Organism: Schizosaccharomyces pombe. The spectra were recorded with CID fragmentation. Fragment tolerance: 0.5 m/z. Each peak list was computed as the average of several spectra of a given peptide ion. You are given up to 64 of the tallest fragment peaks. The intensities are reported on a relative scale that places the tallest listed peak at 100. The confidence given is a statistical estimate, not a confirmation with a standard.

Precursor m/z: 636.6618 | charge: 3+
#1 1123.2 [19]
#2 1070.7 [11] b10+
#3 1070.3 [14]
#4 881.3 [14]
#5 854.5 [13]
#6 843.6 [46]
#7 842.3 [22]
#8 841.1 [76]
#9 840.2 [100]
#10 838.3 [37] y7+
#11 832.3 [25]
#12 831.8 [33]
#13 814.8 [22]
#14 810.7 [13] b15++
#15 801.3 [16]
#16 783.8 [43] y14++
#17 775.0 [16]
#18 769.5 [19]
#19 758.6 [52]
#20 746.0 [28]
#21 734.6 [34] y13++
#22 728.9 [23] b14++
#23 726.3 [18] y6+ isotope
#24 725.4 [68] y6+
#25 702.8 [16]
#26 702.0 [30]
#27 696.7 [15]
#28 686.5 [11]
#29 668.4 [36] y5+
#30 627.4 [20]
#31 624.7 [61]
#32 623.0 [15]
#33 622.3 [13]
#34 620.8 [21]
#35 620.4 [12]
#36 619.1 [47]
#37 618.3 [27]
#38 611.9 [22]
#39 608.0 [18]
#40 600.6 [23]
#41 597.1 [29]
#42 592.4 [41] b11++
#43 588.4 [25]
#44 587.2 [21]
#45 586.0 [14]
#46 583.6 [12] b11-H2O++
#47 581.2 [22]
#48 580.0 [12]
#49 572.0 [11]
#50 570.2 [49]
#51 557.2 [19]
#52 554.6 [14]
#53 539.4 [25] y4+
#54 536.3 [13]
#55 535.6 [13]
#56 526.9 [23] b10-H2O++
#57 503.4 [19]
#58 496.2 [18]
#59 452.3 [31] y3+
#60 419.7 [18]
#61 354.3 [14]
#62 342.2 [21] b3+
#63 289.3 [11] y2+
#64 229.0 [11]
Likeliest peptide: DILVNDLSSIIGESYNR
Confidence: high, 99%
PTMs: none
Elemental formula: C82H134N22O30
Calculated mass: 1906.9636 Da
Matched intensity: 27%
Bonds covered: 8 of 16
Protein match: Serine/threonine-protein kinase tor1 (tor1, O14356)
Protein positions: 1416-1432
Species: Schizosaccharomyces pombe
Order not fixed by the main ion series: D1-L3, N5-I10, N16-R17